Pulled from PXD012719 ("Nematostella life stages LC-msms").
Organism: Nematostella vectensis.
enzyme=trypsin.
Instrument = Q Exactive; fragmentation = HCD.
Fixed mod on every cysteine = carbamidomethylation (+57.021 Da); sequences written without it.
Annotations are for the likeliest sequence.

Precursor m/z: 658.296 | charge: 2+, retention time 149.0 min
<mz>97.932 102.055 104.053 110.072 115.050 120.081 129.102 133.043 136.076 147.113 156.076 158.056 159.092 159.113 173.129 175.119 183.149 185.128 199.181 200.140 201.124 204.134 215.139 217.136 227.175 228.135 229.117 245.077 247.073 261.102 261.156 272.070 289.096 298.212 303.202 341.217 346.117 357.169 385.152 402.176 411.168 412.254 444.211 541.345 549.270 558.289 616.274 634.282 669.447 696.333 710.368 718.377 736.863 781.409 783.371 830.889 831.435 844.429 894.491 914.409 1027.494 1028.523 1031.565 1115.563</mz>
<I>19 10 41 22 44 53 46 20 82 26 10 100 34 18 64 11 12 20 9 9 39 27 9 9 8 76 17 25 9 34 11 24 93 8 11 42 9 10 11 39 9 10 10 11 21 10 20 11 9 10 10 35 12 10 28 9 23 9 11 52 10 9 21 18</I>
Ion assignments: immonium M 104.053, immonium F 120.081, y1-H2O 129.102, y1 147.113, b1 158.056, y2 204.134, a2 261.102, b2-NH3 272.070, b2 289.096, y3 303.202, b3-NH3 385.152, b3 402.176, y5 549.270, y6 696.333, y7 783.371, y8 914.409, y9 1027.494
ID: (+43.01)-NMLMSFMDVGK (prob. 0.80)